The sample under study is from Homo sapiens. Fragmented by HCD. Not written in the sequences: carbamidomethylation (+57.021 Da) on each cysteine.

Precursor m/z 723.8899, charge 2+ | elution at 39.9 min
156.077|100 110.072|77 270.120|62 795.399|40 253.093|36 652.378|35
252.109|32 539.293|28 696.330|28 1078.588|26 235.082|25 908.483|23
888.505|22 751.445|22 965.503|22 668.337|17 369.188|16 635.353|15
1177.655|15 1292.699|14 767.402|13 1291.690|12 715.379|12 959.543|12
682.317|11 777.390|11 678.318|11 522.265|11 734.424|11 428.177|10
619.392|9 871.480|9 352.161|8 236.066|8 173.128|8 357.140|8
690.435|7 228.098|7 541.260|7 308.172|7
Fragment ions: 110.072: immonium H; 156.077: y1; 173.128: a2; 252.109: y2-H2O; 253.093: y2-NH3; 270.120: y2; 308.172: internal AHV; 352.161: y3-NH3; 369.188: y3; 522.265: y5-NH3; 539.293: y5; 541.260: b6-H2O; 635.353: y6-NH3; 652.378: y6; 668.337: a7; 678.318: b7-H2O; 696.330: b7; 715.379: precursor-NH3^2; 734.424: y7-NH3; 751.445: y7; 767.402: a8; 777.390: b8-H2O; 795.399: b8; 871.480: y8-NH3; 888.505: y8; 908.483: b9; 959.543: y9; 965.503: b10; 1078.588: b11; 1177.655: b12; 1291.690: b13; 1292.699: b13 13C
Peptide call: LSGTEAHVLGLVNH [99%]
Theoretical neutral mass: 1445.7627 Da
Precursor error: +1.8 ppm
Share of listed intensity explained: 90%
Cleavages seen: 9 of 13
Taxon: Homo sapiens
Neutral mass: 1445.765 Da
Residues the ladder does not order: L1-E5